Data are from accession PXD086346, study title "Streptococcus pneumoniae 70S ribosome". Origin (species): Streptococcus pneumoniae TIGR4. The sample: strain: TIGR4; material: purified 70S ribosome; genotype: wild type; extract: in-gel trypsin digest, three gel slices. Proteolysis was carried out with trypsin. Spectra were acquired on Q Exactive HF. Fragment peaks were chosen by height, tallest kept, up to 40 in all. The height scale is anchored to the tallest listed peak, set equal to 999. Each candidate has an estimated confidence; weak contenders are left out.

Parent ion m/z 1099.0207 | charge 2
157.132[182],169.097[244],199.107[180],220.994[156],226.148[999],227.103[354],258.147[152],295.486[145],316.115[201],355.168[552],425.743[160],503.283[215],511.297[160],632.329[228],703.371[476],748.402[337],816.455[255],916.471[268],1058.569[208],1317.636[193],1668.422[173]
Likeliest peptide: AIDENSSYMQEIIAEDIQK
Match confidence: highly likely
Formula: C93H149N23O36S
Calculated monoisotopic mass: 2196.0256 Da
Intensity explained: 33%
Backbone bonds with an ion: 5 of 18
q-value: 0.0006
Protein: ATP-dependent Clp protease ATP-binding subunit ClpX (clpX, P63791)
Protein's organism: Streptococcus pneumoniae
Measured neutral mass: 2196.027 Da
Fragment assignments: 157.132 = a2+, 258.147 = y2-NH3+, 316.115 = int. AED, 503.283 = y4+, 632.329 = y5+, 703.371 = y6+, 816.455 = y7+, 1058.569 = y9+